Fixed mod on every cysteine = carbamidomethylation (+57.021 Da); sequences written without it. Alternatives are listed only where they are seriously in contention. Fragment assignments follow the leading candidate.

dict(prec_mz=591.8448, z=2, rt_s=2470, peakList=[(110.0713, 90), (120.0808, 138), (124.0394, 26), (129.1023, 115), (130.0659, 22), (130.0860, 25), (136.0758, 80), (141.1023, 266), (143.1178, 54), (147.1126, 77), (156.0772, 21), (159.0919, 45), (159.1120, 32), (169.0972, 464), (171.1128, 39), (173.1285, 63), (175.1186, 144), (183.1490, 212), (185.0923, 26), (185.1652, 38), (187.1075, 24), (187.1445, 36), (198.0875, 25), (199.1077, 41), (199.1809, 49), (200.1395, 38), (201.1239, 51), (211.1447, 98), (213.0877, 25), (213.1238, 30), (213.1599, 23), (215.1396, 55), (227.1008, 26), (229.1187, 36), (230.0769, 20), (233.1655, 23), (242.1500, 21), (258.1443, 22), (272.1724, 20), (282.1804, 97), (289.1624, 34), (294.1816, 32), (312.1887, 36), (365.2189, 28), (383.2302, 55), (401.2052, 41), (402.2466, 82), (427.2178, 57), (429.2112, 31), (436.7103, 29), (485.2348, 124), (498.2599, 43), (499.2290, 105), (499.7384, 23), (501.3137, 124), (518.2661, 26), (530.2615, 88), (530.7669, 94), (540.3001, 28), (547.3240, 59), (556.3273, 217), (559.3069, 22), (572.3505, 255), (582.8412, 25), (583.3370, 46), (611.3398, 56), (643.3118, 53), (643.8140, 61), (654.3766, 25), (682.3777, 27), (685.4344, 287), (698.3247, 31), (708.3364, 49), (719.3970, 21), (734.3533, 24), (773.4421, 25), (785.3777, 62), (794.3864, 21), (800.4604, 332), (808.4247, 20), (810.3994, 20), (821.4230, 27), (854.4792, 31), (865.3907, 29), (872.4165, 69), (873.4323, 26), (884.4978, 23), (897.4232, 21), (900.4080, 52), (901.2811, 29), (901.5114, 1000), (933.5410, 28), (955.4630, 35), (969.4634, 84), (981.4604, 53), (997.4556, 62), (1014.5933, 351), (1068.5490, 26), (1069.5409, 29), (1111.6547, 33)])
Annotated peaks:
- 141.1023: a2
- 143.1178: AV-28 internal
- 169.0972: b2
- 171.1128: AV internal
- 175.1186: y1
- 183.1490: PI-28 internal
- 185.1652: VI-28 internal
- 187.1445: IT-28 internal
- 201.1239: DL-28 internal
- 211.1447: PI internal
- 213.1599: VI internal
- 215.1396: IT internal
- 229.1187: DL internal
- 282.1804: b3
- 289.1624: y2
- 365.2189: b4-18
- 383.2302: b4
- 401.2052: TDLA internal
- 402.2466: y3
- 427.2178: PITD internal
- 498.2599: b5
- 501.3137: y4
- 540.3001: PITDL internal
- 547.3240: y10-18^2
- 556.3273: y10^2
- 572.3505: y5
- 582.8412: precursor-18^2
- 583.3370: precursor-17^2
- 611.3398: b6
- 682.3777: b7
- 685.4344: y6
- 800.4604: y7
- 901.5114: y8
- 1014.5933: y9
- 1111.6547: y10
Candidate peptides:
- APITDLAVINR: 99%
Mods: none
Formula: C52H91N15O16
Monoisotopic mass: 1181.6768 Da
Share of listed intensity explained: 63%
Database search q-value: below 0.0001
Precursor neutral mass: 1181.675 Da

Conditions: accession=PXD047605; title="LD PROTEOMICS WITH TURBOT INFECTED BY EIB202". Sample organism: Scophthalmus maximus. Sample conditions: material: liver lipid droplets; time: 48 hours post-injection; treatment: PBS injection (control). Digestion was done with trypsin. Measured on Q Exactive HF (HCD).